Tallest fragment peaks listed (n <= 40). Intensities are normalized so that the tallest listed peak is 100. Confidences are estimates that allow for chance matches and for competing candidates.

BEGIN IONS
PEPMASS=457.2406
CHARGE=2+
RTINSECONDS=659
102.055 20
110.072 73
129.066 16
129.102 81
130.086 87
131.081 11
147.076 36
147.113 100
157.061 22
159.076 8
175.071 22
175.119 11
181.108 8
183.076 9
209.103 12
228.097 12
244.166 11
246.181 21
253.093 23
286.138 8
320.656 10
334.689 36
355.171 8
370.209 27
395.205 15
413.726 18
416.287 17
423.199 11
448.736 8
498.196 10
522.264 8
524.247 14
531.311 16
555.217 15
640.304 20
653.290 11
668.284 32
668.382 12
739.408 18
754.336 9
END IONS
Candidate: SSAHDGLVK - 0.99
Modified residues: none
Calculated monoisotopic mass: 912.4665 Da
Precursor error: +0.2 ppm
Matched intensity: 78%
Backbone bonds with an ion: 8 of 8
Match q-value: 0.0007
Matched peaks:
- 110.072: imm(H)
- 129.102: y1-H2O
- 130.086: y1-NH3
- 131.081: internal SA-CO
- 147.076: a2
- 147.113: y1
- 157.061: b2-H2O
- 159.076: internal SA
- 175.071: b2
- 181.108: internal AH-CO
- 209.103: internal AH
- 228.097: b3-H2O
- 246.181: y2
- 253.093: internal HD
- 286.138: internal DGL
- 334.689: y6++
- 370.209: y7++
- 413.726: y8++
- 416.287: y4
- 423.199: internal HDGL
- 498.196: b5
- 531.311: y5
- 555.217: b6
- 668.382: y6
- 739.408: y7

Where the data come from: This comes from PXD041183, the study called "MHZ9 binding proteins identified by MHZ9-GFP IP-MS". Organism(s): Oryza sativa. Conditions of this sample: material: etiolated seedlings; treatment: ethylene; dose: 10 μL/L; time: 8 h ethylene, 2-day-old seedlings; extract: GFP-Trap immunoprecipitation. Peptides were produced with trypsin as the protease. Spectra were acquired on Q Exactive.